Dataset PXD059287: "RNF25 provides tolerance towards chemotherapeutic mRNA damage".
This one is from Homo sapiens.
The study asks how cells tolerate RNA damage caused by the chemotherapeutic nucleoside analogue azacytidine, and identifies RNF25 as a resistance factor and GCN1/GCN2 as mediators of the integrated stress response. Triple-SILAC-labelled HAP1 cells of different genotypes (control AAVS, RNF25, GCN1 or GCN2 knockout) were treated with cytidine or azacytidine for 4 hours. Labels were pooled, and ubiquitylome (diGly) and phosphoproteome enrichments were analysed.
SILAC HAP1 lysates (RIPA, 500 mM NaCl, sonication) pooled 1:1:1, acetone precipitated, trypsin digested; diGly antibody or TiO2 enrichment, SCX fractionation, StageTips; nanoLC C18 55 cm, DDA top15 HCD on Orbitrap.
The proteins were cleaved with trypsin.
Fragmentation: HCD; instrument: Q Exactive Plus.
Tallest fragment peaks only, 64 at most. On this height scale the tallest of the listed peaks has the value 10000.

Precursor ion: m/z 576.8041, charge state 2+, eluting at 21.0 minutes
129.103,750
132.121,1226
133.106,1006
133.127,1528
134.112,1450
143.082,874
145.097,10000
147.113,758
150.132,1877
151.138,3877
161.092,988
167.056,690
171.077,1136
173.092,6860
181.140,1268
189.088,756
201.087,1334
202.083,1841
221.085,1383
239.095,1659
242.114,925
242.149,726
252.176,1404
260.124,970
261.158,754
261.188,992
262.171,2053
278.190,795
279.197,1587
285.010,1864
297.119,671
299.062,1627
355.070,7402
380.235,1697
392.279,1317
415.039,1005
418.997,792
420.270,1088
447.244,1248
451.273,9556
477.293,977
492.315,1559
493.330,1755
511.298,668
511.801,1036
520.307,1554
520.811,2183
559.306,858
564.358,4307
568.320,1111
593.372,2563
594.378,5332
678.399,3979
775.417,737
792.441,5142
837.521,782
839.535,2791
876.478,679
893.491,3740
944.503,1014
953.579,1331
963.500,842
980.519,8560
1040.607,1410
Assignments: 181.140 = y1, 252.176 = y2, 380.235 = y3, 451.273 = y4, 564.358 = y5, 678.399 = y6, 792.441 = y7, 893.491 = y8, 447.244 = y8++, 980.519 = y9, 173.092 = b2, 260.124 = b3, 775.417 = y7-NH3, 963.500 = y9-NH3, 242.114 = b3-H2O, 145.097 = a2, 161.092 = internal ST-CO, 171.077 = internal ST-H2O, 189.088 = internal ST
Putative peptide: TASTNNIAQAR[+6.0201]
Posterior probability: 0.99
Competing matches: n/a
Modifications: a heavy SILAC label on R11
Molecular formula: C39[13C]6H79N17O18
Bonds covered: 9 of 10
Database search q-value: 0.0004
Source protein: Guanine nucleotide-binding protein G(I)/G(S)/G(O) subunit gamma-12 (GNG12, Q9UBI6)
Location: 5-15
Species: Homo sapiens
Measured neutral mass: 1151.594 Da
Order not shown by the fragments: T1-A2